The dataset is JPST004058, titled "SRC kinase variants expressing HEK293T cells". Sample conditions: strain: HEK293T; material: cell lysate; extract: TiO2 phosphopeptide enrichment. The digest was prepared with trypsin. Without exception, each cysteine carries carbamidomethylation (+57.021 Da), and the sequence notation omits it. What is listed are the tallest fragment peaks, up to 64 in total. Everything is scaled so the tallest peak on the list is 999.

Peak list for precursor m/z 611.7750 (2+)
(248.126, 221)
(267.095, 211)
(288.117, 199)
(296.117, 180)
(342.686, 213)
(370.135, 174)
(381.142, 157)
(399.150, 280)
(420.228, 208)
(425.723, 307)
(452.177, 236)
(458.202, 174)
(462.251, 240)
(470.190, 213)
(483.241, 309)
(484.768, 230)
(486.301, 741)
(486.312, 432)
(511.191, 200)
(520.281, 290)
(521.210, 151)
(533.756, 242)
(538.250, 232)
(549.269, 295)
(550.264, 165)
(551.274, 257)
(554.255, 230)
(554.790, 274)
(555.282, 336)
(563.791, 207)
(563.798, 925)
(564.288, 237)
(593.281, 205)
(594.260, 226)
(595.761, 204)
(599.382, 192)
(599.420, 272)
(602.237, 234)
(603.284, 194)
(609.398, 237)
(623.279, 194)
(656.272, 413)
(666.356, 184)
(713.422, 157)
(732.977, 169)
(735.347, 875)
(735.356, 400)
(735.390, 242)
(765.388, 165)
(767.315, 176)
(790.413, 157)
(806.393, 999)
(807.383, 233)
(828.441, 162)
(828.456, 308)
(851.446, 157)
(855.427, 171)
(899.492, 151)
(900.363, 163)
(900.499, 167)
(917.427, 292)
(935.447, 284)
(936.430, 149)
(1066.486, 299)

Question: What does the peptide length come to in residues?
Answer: Residue count: 11.

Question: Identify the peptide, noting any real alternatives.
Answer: EGTEAWEAAMK
Est. probability: 99%

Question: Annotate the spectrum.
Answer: b3 = 288.12 | b4-H2O = 399.15 | y4 = 420.23 | internal AWEA = 458.20 | b5-H2O = 470.19 | y10-H2O^2 = 538.25 | y5 = 549.27 | b6-H2O = 656.27 | y6 = 735.35 | y7 = 806.39 | y8-H2O = 917.43 | y8 = 935.45